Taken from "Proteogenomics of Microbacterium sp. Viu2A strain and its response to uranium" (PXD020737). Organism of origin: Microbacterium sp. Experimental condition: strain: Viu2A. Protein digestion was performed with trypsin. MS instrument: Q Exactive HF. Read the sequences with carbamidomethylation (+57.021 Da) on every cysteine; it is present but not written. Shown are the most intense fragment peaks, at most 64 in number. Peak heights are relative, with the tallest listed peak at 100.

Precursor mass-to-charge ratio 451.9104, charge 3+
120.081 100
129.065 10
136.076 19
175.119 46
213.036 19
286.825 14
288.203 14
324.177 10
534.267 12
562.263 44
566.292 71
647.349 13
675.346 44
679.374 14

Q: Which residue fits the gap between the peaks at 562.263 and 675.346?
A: Subtraction gives 113.083, which matches the residue mass of leucine or isoleucine (L/I) (113.084).

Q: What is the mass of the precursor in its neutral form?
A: 1352.709 Da. Working: subtract the proton mass 1.00728 from the m/z, then multiply by 3.

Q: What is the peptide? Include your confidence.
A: FERELLDYLR
Confidence in the match: confident, 99%

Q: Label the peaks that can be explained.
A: 120.081 -> immonium F, 136.076 -> immonium Y, 175.119 -> y1, 288.203 -> y2, 534.267 -> a4, 562.263 -> b4, 566.292 -> y4, 647.349 -> a5, 675.346 -> b5, 679.374 -> y5

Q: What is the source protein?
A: ATP synthase subunit alpha (atpA, A0A147ESU5, Microbacterium testaceum), residues 468 to 477; it is shared, with other genes numbering 1.